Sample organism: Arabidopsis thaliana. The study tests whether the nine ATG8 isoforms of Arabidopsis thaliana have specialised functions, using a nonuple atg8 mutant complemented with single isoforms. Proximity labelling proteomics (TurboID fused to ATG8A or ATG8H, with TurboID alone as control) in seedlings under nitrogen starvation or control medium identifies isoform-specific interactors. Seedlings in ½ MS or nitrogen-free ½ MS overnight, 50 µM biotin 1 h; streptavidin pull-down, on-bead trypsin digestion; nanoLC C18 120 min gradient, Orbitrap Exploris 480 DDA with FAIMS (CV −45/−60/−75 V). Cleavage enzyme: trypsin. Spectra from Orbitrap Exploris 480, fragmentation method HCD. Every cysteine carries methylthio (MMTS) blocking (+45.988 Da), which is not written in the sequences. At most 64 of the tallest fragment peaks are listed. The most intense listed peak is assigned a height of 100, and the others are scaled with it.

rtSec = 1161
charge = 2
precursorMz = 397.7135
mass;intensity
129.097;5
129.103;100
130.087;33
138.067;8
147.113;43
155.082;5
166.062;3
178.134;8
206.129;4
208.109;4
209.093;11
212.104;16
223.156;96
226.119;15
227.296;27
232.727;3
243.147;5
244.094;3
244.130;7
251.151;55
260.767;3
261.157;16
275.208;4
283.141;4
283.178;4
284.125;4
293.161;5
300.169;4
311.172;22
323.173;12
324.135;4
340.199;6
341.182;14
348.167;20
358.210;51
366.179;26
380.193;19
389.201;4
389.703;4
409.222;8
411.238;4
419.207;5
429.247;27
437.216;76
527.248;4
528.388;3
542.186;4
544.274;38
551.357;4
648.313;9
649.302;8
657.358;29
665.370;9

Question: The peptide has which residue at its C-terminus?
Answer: The residue is lysine (K).

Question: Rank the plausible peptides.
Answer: HIDAPNK, 90%

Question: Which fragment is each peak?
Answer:
129.103 y1-H2O
130.087 y1-NH3
147.113 y1
212.104 PN internal
223.156 a2
243.147 y2-H2O
244.130 y2-NH3
251.151 b2
261.157 y2
283.141 APN internal
284.125 DAP internal
340.199 y3-H2O
341.182 y3-NH3
348.167 b3-H2O
358.210 y3
366.179 b3
389.201 prec-NH3++
409.222 a4
411.238 y4-H2O
419.207 b4-H2O
429.247 y4
437.216 b4
527.248 y5-NH3
544.274 y5
648.313 b6
657.358 y6

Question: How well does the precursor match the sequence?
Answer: Calculation gives m/z 397.7114, hence an error of +5.3 ppm.

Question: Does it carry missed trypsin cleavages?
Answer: No.

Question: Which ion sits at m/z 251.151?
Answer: m/z 251.151 is due to b2, that is, the first 2 residues (HI), charge 1+.